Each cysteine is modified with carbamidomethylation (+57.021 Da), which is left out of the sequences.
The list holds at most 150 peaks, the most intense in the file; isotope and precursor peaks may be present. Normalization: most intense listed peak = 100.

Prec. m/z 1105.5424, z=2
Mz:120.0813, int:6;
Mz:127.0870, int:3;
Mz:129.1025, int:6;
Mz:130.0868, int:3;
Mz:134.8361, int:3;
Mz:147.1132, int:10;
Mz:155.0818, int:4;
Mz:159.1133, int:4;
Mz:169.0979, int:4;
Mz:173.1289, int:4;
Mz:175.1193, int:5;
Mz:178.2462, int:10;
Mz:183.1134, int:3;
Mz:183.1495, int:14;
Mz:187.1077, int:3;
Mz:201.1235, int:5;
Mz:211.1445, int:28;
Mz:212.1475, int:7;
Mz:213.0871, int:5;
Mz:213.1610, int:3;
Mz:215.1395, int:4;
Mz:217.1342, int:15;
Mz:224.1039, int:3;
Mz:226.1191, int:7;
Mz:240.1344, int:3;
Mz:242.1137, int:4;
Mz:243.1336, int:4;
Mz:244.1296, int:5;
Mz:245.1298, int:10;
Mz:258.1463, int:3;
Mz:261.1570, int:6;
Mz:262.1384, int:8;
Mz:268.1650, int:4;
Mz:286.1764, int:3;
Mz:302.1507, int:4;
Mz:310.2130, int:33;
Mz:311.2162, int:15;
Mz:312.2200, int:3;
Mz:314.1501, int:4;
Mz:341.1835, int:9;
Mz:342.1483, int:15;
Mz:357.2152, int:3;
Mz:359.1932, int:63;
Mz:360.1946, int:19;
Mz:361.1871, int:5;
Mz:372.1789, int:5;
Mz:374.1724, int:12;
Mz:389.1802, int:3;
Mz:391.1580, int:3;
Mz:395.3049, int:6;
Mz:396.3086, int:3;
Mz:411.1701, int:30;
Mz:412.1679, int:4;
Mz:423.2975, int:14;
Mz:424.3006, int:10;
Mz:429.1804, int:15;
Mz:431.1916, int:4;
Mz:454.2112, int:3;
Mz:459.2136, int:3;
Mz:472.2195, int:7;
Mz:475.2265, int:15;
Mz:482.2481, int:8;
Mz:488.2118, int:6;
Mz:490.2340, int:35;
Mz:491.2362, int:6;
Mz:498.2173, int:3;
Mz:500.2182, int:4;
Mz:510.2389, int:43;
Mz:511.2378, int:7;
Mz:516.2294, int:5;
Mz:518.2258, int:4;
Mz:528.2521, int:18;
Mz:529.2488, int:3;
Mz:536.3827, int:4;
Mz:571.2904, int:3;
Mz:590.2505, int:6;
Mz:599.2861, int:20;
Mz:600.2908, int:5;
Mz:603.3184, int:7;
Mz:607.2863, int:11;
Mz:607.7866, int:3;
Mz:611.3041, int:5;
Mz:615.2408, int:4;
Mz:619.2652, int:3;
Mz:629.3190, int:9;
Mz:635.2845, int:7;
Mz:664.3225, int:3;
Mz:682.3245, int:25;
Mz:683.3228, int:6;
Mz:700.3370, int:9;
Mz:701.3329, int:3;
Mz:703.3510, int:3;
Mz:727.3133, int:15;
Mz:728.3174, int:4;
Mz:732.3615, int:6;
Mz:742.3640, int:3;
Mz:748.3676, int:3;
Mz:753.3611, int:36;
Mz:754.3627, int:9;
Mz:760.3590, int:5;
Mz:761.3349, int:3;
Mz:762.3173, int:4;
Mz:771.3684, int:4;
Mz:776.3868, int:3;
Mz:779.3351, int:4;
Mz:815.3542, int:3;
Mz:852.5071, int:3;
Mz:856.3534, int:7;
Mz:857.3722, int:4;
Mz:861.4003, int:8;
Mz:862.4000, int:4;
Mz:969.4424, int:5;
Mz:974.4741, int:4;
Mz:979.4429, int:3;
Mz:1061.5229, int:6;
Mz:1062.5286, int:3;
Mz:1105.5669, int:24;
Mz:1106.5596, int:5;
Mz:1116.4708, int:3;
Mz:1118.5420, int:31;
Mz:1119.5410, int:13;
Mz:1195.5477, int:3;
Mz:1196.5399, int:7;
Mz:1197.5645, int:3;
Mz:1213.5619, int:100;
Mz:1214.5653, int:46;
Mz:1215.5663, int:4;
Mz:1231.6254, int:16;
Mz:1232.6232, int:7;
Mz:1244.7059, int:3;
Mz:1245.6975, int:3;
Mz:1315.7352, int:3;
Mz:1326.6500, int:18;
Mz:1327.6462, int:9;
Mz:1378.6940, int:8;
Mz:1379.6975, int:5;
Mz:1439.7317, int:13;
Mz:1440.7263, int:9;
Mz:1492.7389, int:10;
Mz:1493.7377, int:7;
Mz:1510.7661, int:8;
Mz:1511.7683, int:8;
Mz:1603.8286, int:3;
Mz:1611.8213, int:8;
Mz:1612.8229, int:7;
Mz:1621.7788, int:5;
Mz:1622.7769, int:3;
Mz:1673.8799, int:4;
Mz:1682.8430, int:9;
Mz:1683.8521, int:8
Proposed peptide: (-17.03)-QMVSVATALIPFLEHDDANR
Match confidence: 0.90
Mods: cyclisation to pyroglutamate on the N-terminus | Bonds covered: 14 of 19 | Neutral mass: 2209.070 Da
Peak labels: 1213.56 = y10 | 359.19 = SVAT internal | 1214.57 = y10+i | 510.24 = b5-18 | 753.36 = b8-18 | 411.17 = b4-18 | 211.14 = IP internal | 682.32 = b7-18 | 599.29 = b6 | 360.19 = SVAT internal+i | 1326.65 = y11 | 528.25 = b5 | 475.23 = y4 | 342.15 = b3 | 727.31 = y6 | 429.18 = b4 | 217.13 = PF-28 internal | 183.15 = IP-28 internal | 1439.73 = y12 | 607.29 = y10^2 | 245.13 = PF internal | 1492.74 = y13-18 | 700.34 = b7 | 754.36 = b8-18+i | 1327.65 = y11+i | 1682.84 = y15 | 1440.73 = y12+i | 1511.77 = y13+i | 1510.77 = y13 | 1611.82 = y14 | 1683.85 = y15+i | 511.24 = b5-18+i | 1493.74 = y13-18+i | 212.15 = IP internal+i | 856.35 = y7 | 1196.54 = y10-17 | 226.12 = ATA-18 internal | 1612.82 = y14+i | 683.32 = b7-18+i | 120.08 = imm F | 590.25 = y5 | 969.44 = y8 | 600.29 = b6+i | 175.12 = y1 | 244.13 = ATA internal | 314.15 = a3 | 1215.57 = y10+2i | 728.32 = y6+i | 243.13 = LE internal | 159.11 = VS-28 internal | 268.17 = VSV-18 internal | 771.37 = b8 | 169.10 = VS-18 internal | 215.14 = LE-28 internal | 607.79 = y10^2+i | 286.18 = VSV internal | 357.22 = VSVA internal | 187.11 = VS internal | 571.29 = a6 | 1195.55 = y10-18 | 1603.83 = b15-17 | 258.15 = SVA internal | 240.13 = SVA-18 internal

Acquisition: The sample material stems from Moorella thermoacetica ATCC 39073. Conditions of this sample: strain: ATCC 39073. The enzyme used for digestion was trypsin. Instrument = Orbitrap Fusion Lumos; fragmentation = HCD.